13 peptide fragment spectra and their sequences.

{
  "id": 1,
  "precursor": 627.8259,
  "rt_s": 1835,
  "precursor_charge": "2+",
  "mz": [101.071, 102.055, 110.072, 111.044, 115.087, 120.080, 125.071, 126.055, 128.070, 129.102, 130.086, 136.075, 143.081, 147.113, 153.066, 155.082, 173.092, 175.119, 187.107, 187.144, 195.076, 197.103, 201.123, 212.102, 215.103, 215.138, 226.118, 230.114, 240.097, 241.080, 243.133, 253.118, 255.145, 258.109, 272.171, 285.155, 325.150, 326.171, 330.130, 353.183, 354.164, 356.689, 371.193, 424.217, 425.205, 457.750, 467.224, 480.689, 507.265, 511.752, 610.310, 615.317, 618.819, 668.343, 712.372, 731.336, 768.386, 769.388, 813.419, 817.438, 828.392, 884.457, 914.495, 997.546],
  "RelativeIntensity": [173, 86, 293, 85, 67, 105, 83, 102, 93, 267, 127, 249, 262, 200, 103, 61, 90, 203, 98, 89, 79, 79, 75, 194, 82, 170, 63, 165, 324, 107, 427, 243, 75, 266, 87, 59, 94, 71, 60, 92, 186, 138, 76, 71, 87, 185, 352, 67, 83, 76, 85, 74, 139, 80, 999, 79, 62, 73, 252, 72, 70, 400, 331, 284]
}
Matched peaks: 175.119 = y1 +R, 272.171 = y2 +P, 615.317 = y6, 712.372 = y7 +P, 356.689 = y7(2+), 813.419 = y8 +T, 884.457 = y9 +A, 997.546 = y10 +I, 258.109 = b2 +QE, 371.193 = b3 +I, 255.145 = y2-17, 240.097 = b2-18, 241.080 = b2-17, 353.183 = b3-18, 354.164 = b3-17, 424.217 = b4-18, 425.205 = b4-17, 101.071 = a1, 230.114 = a2, 618.819 = p-18(2+), 155.082 = int(PG), 173.092 = int(AT), 215.138 = int(EI-28), 243.133 = int(EI), 102.055 = imm E
Rank 1: QEIATPGNATPR
Match confidence: 99%
Formula: C52H87N17O19
Precursor mass error: +0.7 ppm
From protein: RNA helicase (Prp16, Q9VY54)
Stretches of unproven order: Q1-E2, G7-T10

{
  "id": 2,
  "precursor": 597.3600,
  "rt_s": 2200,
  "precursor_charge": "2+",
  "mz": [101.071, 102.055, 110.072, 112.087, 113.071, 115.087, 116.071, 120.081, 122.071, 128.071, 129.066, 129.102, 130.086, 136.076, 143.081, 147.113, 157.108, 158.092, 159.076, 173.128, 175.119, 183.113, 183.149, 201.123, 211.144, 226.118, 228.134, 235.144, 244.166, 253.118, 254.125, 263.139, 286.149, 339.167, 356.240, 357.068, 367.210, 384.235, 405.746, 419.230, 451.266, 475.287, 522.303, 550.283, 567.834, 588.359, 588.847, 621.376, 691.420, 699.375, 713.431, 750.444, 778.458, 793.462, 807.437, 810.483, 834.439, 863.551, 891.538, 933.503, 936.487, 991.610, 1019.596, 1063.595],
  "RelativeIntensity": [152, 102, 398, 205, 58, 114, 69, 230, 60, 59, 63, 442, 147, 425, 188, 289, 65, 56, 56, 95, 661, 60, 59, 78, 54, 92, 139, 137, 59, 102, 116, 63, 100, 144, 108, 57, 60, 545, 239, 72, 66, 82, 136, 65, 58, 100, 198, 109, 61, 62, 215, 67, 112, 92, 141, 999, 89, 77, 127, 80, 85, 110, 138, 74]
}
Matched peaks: 175.119 = y1 +R, 713.431 = y6, 810.483 = y7 +P, 405.746 = y7(2+), 228.134 = b2 +IN, 384.235 = b3 +R, 691.420 = b6 +PPL, 778.458 = b7 +S, 891.538 = b8 +L, 1019.596 = b9 +Q, 157.108 = y1-18, 158.092 = y1-17, 286.149 = y2-17, 793.462 = y7-17, 475.287 = y8-17(2+), 1063.595 = y9-17, 367.210 = b3-17, 356.240 = a3, 863.551 = a8, 991.610 = a9, 588.359 = p-18(2+), 588.847 = p-17(2+), 173.128 = int(LS-28), 183.113 = int(LS-18), 183.149 = int(PL-28), 201.123 = int(LS), 211.144 = int(PL), 101.071 = imm Q, 112.087 = imm R-17
Rank 1: INRPPLSLQR
Match confidence: 99%
Formula: C52H92N18O14
Precursor mass error: +1.2 ppm
From protein: Large ribosomal subunit protein eL18 (RpL18, Q9VS34)
Stretches of unproven order: I1-N2, P5-L6

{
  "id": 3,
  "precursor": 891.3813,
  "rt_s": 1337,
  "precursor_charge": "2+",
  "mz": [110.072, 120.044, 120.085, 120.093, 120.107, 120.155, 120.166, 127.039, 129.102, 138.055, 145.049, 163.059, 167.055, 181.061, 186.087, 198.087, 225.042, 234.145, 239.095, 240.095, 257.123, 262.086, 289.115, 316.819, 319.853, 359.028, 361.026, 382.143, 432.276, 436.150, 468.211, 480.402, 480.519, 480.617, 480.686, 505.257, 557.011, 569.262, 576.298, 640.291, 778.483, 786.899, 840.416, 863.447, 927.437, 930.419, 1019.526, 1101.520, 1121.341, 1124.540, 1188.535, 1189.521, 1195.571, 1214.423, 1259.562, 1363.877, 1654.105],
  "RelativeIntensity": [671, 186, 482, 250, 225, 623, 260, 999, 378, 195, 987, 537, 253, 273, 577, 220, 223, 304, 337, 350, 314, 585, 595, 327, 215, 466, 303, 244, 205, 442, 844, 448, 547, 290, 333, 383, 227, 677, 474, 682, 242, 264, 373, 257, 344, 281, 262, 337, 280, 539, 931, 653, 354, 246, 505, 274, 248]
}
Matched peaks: 234.145 = y2 +SK, 468.211 = y4 +SM(+15.99), 569.262 = y5 +T, 640.291 = y6 +A, 840.416 = y8 +SL, 927.437 = y9 +S, 1101.520 = y11 +SS, 1188.535 = y12 +S, 1259.562 = y13 +A, 289.115 = b3 +SSN, 436.150 = b4 +M(+15.99), 129.102 = y1-18, 576.298 = y6-64, 863.447 = y9-64, 1124.540 = y12-64
Rank 1: SSNM(+15.99)SASSSSSLATSM(+15.99)SK
Match confidence: 99%
Formula: C66H116N20O33S2
Precursor mass error: +1.4 ppm
From protein: La-related protein Larp4B (Larp4B, Q9I7T7)
Stretches of unproven order: S1-N3, S11-L12, S15-M16, S17-K18

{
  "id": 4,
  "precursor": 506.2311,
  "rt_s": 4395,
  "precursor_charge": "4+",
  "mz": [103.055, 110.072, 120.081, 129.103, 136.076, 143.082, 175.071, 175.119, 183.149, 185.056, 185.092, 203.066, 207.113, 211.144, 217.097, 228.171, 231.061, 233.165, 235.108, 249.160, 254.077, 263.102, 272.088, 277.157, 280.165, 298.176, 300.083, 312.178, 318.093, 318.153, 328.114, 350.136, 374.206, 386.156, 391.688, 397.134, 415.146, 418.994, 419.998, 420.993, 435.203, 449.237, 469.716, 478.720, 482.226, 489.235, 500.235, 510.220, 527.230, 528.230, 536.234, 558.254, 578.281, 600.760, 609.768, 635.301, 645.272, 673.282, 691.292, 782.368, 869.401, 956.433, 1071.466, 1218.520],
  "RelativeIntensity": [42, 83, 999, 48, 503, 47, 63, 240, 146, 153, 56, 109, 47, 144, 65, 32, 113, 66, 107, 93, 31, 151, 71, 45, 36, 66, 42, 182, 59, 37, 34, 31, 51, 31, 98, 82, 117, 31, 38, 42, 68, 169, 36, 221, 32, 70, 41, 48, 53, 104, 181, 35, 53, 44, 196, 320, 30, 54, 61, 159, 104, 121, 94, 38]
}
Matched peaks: 175.119 = y1 +R, 312.178 = y2 +H, 449.237 = y3 +H, 578.281 = y4 +E, 635.301 = y5 +G, 318.153 = y5(2+), 782.368 = y6 +F, 391.688 = y6(2+), 869.401 = y7 +S, 435.203 = y7(2+), 956.433 = y8 +S, 478.720 = y8(2+), 1071.466 = y9 +D, 536.234 = y9(2+), 1218.520 = y10 +F, 609.768 = y10(2+), 231.061 = b2 +DD, 318.093 = b3 +S, 415.146 = b4 +P, 528.230 = b5 +L, 691.292 = b6 +Y, 469.716 = y8-18(2+), 527.230 = y9-18(2+), 600.760 = y10-18(2+), 300.083 = b3-18, 397.134 = b4-18, 510.220 = b5-18, 673.282 = b6-18, 203.066 = a2, 500.235 = a5, 175.071 = int(SS), 183.149 = int(PL-28), 185.092 = int(SP), 207.113 = int(SF-28), 211.144 = int(PL), 217.097 = int(SF-18), 235.108 = int(SF), 249.160 = int(LY-28), 263.102 = int(FD), 277.157 = int(LY), 280.165 = int(SPL-18), 298.176 = int(SPL), 350.136 = int(FDS), 374.206 = int(PLY), 110.072 = imm H, 120.081 = imm F, 136.076 = imm Y
Rank 1: DDSPLYIFDSSFGEHHR
Match confidence: 99%
Formula: C90H124N24O30
Precursor mass error: +1.9 ppm
From protein: Bifunctional arginine demethylase and lysyl-hydroxylase JMJD6 (JMJD6, Q9VD28)
Stretches of unproven order: none

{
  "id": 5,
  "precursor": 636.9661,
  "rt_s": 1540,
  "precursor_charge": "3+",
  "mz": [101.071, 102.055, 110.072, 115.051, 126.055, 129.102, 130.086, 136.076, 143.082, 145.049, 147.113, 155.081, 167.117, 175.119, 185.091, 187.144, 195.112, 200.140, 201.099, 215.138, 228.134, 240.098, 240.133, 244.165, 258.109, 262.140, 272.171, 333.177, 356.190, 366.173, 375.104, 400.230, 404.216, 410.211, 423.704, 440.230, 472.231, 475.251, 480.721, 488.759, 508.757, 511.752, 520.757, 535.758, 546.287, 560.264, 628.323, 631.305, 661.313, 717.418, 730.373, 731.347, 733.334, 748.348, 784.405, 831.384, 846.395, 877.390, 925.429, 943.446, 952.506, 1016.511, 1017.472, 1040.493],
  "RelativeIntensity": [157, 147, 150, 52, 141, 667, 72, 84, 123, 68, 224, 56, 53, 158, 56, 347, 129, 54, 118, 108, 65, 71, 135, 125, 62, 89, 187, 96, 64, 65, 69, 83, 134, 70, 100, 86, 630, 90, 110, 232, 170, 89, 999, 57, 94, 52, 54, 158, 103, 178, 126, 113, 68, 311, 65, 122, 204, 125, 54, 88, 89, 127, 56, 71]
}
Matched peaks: 147.113 = y1 +K, 262.140 = y2 +D, 333.177 = y3 +A, 404.216 = y4 +A, 475.251 = y5 +A, 546.287 = y6 +A, 661.313 = y7 +D, 748.348 = y8 +S, 877.390 = y9 +E, 200.140 = b2 +AK, 560.264 = b6, 631.305 = b7 +A, 730.373 = b8 +V, 129.102 = y1-18, 130.086 = y1-17, 480.721 = y10-18(2+), 240.133 = b3-17, 258.109 = int(DAA), 102.055 = imm E
Rank 1: AKGDSTAVSNTESDAAAADK
Match confidence: 99%
Formula: C75H125N23O35
Precursor mass error: +2.9 ppm
From protein: Protein DEK (Dek, Q8T0D3)
Stretches of unproven order: A1-K2, G3-T6, S9-T11

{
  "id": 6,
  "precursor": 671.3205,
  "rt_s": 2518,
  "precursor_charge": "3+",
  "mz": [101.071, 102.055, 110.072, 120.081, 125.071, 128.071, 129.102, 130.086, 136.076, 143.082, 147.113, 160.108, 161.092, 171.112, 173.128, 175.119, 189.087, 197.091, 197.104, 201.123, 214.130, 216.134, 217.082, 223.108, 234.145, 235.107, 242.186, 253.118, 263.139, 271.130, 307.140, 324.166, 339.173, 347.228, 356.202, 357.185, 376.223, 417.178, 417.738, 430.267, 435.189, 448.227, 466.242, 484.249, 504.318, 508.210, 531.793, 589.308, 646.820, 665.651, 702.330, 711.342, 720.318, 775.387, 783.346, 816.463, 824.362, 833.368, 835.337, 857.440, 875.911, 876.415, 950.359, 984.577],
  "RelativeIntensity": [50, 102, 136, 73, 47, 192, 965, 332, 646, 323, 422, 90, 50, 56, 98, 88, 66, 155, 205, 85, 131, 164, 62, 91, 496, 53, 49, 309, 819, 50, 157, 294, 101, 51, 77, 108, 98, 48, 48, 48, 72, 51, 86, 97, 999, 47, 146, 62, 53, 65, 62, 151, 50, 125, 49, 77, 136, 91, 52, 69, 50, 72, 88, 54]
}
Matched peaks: 147.113 = y1 +K, 234.145 = y2 +S, 347.228 = y3 +I, 417.738 = y7(2+), 531.793 = y9(2+) +LD, 589.308 = y10(2+) +D, 646.820 = y11(2+) +D, 711.342 = y12(2+) +E, 775.387 = y13(2+) +K, 720.318 = b6, 835.337 = b7 +D, 833.368 = b14(2+), 129.102 = y1-18, 130.086 = y1-17, 216.134 = y2-18, 430.267 = y4-18, 816.463 = y7-18, 466.242 = y8-18(2+), 702.330 = y12-18(2+), 824.362 = b14-18(2+), 665.651 = p-17(3+), 101.071 = imm Q, 102.055 = imm E, 136.076 = imm Y
Rank 1: (-17.03)-QTSYKEDDLDRETTISK
Match confidence: 99%
Formula: C84H134N22O35
Precursor mass error: +0.7 ppm
From protein: Zinc finger protein ZIPIC (ZIPIC, Q9VAB8)
Stretches of unproven order: Q1-Y4, L9-D10, R11-T14

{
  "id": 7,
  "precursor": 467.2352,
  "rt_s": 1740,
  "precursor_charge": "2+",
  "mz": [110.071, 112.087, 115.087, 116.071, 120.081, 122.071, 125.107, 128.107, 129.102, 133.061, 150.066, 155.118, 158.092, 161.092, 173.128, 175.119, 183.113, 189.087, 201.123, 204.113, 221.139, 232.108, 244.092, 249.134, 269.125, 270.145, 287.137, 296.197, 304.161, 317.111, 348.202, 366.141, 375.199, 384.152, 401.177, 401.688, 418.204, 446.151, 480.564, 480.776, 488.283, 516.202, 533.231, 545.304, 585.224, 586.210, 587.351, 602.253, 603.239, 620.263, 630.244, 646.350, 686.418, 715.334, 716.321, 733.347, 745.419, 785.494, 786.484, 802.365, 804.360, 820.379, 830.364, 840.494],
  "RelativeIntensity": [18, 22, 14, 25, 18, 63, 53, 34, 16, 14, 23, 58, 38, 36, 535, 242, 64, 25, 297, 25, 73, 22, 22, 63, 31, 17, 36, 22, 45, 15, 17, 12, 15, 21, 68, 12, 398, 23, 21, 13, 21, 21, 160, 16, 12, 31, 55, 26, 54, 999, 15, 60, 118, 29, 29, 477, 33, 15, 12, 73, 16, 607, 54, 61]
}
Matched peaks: 175.119 = y1 +R, 304.161 = y2 +E, 418.204 = y3 +N, 533.231 = y4 +D, 620.263 = y5 +S, 733.347 = y6 +I, 820.379 = y7 +S, 201.123 = b2 +LS, 158.092 = y1-17, 287.137 = y2-17, 401.177 = y3-17, 516.202 = y4-17, 602.253 = y5-18, 603.239 = y5-17, 715.334 = y6-18, 716.321 = y6-17, 802.365 = y7-18, 401.688 = y7-18(2+), 183.113 = b2-18, 296.197 = b3-18, 173.128 = a2, 244.092 = int(NE), 317.111 = int(SDN), 446.151 = int(SDNE), 112.087 = imm R-17
Rank 1: LSISDNER
Match confidence: 99%
Formula: C37H64N12O16
Precursor mass error: -0.5 ppm
From protein: Cyclic GMP-AMP synthase-like protein (CG7194, Q9VSH0)
Stretches of unproven order: none

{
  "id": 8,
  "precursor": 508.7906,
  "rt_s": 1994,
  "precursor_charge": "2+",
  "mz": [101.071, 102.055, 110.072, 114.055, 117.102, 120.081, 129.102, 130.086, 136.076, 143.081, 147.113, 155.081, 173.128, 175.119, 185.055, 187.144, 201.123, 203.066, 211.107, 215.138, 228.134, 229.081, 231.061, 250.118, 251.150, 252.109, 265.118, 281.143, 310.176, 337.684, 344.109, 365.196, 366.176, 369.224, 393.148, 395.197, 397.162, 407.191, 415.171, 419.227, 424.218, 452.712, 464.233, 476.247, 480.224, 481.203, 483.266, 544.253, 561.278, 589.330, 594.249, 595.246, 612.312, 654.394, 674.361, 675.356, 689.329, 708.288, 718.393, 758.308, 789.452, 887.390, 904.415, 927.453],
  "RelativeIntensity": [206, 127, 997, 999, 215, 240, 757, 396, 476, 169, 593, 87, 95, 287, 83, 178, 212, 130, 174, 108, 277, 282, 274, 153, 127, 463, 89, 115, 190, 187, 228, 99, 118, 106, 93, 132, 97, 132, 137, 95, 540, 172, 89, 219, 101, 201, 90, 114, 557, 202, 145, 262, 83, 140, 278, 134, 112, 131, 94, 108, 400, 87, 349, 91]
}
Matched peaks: 147.113 = y1 +K, 419.227 = y4 +GNT, 476.247 = y5 +G, 589.330 = y6 +L, 789.452 = y8 +SL, 228.134 = b2 +VQ, 129.102 = y1-18, 130.086 = y1-17, 211.107 = b2-17, 101.071 = imm Q
Rank 1: VQSLLGGNTK
Match confidence: 99%
Formula: C43H77N13O15
Precursor mass error: +0.4 ppm
From protein: DEAD box protein 21E2 (Dbp21E2, Q9VPT3)
Stretches of unproven order: V1-Q2, S3-L4, G7-T9

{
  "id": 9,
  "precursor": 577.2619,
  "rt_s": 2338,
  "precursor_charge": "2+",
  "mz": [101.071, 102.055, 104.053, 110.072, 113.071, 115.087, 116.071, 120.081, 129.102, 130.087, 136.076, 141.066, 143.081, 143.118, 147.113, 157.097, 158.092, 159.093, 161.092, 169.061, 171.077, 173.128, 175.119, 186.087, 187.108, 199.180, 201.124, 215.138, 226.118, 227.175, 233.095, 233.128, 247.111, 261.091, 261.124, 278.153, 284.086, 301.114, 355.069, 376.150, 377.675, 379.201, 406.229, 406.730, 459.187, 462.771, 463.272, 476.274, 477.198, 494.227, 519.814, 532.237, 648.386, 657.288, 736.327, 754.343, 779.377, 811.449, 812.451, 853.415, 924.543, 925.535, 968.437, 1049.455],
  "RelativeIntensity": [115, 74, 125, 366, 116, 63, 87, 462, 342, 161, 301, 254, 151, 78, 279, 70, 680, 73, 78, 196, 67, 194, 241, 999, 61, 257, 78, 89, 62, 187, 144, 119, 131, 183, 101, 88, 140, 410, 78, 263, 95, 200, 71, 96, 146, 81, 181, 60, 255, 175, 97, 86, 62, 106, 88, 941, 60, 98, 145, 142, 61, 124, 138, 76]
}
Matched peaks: 147.113 = y1 +K, 278.153 = y2 +M, 379.201 = y3 +T, 494.227 = y4 +D, 657.288 = y5 +Y, 754.343 = y6 +P, 377.675 = y6(2+), 853.415 = y7 +V, 968.437 = y8 +D, 186.087 = b2 +NA, 301.114 = b3 +D, 129.102 = y1-18, 130.087 = y1-17, 261.124 = y2-17, 477.198 = y4-17, 736.327 = y6-18, 169.061 = b2-17, 284.086 = b3-17, 158.092 = a2, 233.095 = int(TM), 376.150 = int(PYD), 104.053 = imm M, 136.076 = imm Y
Rank 1: NADVPYDTMK
Match confidence: 99%
Formula: C49H76N12O18S
Precursor mass error: -2.5 ppm
From protein: LD23647p (Dmel\CG5787, Q9VK59)
Stretches of unproven order: N1-A2

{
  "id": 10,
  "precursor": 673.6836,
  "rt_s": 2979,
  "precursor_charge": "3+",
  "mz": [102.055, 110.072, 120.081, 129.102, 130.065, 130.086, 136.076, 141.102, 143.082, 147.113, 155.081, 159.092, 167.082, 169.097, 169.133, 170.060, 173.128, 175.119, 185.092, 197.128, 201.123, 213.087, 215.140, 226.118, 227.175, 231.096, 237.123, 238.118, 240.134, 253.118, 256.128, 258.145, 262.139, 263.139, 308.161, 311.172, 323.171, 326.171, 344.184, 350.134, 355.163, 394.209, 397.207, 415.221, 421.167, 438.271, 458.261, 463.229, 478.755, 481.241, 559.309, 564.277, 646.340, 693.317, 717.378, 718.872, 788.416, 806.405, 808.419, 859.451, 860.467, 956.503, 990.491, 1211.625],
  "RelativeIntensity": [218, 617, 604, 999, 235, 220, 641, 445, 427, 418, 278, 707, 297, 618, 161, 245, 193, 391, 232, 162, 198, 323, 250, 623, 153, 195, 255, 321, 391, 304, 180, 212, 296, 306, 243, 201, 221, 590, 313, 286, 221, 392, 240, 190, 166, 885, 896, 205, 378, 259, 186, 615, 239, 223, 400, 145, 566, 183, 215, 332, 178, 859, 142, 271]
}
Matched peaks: 147.113 = y1 +K, 262.139 = y2 +D, 458.261 = y4 +PV, 559.309 = y5 +T, 646.340 = y6 +S, 717.378 = y7 +A, 788.416 = y8 +A, 859.451 = y9 +A, 956.503 = y10 +P, 478.755 = y10(2+), 1211.625 = y13 +PSA, 718.872 = y16(2+) +PGA, 231.096 = b2 +ET, 344.184 = b3 +L, 415.221 = b4 +A, 808.419 = b9, 129.102 = y1-18, 130.086 = y1-17, 213.087 = b2-18, 326.171 = b3-18, 397.207 = b4-18, 102.055 = a1, 226.118 = int(APG), 238.118 = int(APS-18), 240.134 = int(APA), 256.128 = int(APS), 311.172 = int(APAA), 323.171 = int(PAPG), 394.209 = int(PAPGA), 481.241 = int(PGAPSA)
Rank 1: ETLAPAPGAPSAPAAASTPVDK
Match confidence: 99%
Formula: C88H143N23O31
Precursor mass error: -1.5 ppm
From protein: Otefin (Ote, P20240)
Stretches of unproven order: E1-T2, P5-A6, P7-A9, P10-A12, P19-V20

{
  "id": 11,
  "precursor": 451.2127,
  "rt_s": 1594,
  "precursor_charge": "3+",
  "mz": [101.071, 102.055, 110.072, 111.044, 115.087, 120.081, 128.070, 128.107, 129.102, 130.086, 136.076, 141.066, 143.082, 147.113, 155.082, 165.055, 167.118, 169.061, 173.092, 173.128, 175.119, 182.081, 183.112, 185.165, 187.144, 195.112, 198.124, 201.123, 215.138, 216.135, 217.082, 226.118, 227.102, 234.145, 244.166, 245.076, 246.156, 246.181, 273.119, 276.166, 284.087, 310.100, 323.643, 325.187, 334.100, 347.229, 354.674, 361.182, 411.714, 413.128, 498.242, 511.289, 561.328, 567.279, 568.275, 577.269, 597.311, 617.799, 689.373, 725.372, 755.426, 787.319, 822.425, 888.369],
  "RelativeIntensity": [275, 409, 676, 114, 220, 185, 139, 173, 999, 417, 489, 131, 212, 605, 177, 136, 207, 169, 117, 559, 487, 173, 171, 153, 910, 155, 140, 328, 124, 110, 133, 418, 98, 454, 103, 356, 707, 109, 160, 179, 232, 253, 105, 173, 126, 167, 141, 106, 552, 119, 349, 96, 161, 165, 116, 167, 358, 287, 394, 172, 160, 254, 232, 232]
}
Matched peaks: 175.119 = y1 +R, 246.156 = y2 +A, 361.182 = y3 +D, 498.242 = y4 +H, 597.311 = y5 +V, 725.372 = y6 +Q, 822.425 = y7 +P, 411.714 = y7(2+), 354.674 = y6-17(2+), 169.061 = b2-18, 284.087 = b3-18, 413.128 = b4-18, 102.055 = a1, 325.187 = int(VPQ), 101.071 = imm Q, 110.072 = imm H
Rank 1: EGDEVPQVHDAR
Match confidence: 99%
Formula: C55H86N18O22
Precursor mass error: -0.1 ppm
Stretches of unproven order: E1-V5

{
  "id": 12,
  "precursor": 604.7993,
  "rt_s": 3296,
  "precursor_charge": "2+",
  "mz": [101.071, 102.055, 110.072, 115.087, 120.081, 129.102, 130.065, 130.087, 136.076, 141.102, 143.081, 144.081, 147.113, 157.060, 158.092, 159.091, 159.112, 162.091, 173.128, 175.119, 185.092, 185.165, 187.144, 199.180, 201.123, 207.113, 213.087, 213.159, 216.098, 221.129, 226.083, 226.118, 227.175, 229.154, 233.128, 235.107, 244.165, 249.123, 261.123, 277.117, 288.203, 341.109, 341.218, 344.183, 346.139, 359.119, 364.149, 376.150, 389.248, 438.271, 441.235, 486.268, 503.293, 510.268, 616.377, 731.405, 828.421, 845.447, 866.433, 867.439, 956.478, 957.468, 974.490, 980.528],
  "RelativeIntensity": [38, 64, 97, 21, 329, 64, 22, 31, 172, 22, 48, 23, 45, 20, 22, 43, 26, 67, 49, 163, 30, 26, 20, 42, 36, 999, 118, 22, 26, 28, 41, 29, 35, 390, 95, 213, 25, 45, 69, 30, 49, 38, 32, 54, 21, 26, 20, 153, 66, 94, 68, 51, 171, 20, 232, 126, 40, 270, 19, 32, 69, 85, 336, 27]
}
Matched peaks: 175.119 = y1 +R, 288.203 = y2 +L, 389.248 = y3 +T, 503.293 = y4 +N, 616.377 = y5 +L, 731.405 = y6 +D, 845.447 = y7 +N, 974.490 = y8 +E, 235.107 = b2 +SF, 364.149 = b3 +E, 158.092 = y1-17, 486.268 = y4-17, 828.421 = y7-17, 956.478 = y8-18, 957.468 = y8-17, 346.139 = b3-18, 207.113 = a2, 216.098 = int(NT), 249.123 = int(FE-28), 277.117 = int(FE), 341.109 = int(END-18), 359.119 = int(END), 102.055 = imm E, 120.081 = imm F
Rank 1: SFENDLNTLR
Match confidence: 99%
Formula: C51H81N15O19
Precursor mass error: +0.6 ppm
From protein: LD29322p (Dmel\CG8507, Q9VH64)
Stretches of unproven order: S1-F2

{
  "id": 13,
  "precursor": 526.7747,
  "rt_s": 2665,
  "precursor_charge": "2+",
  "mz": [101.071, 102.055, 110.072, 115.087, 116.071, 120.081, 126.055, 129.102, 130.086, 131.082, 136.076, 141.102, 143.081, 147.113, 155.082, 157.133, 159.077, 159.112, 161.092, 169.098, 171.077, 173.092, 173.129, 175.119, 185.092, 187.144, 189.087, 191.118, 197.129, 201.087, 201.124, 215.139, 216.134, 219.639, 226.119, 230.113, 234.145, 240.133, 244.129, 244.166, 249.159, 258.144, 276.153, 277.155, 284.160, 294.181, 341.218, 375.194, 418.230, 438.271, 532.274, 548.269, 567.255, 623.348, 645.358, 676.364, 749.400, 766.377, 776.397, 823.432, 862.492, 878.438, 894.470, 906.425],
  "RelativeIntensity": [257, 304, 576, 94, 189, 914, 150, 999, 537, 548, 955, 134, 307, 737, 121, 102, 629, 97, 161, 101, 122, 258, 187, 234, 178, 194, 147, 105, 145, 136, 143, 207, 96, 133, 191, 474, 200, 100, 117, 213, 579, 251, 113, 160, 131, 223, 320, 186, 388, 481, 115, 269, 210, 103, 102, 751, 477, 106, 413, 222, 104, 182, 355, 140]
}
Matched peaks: 147.113 = y1 +K, 234.145 = y2 +S, 418.230 = y4 +PS, 532.274 = y5 +N, 645.358 = y6 +L, 776.397 = y7 +M, 277.155 = b2 +YI, 129.102 = y1-18, 130.086 = y1-17, 216.134 = y2-18, 249.159 = a2, 136.076 = imm Y
Rank 1: YIMLNPSSK
Match confidence: 99%
Formula: C47H77N11O14S
Precursor mass error: -2.2 ppm
Stretches of unproven order: Y1-I2, P6-S7

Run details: The sample is from Drosophila melanogaster. Proteolysis: trypsin. These are HCD spectra acquired on Q Exactive.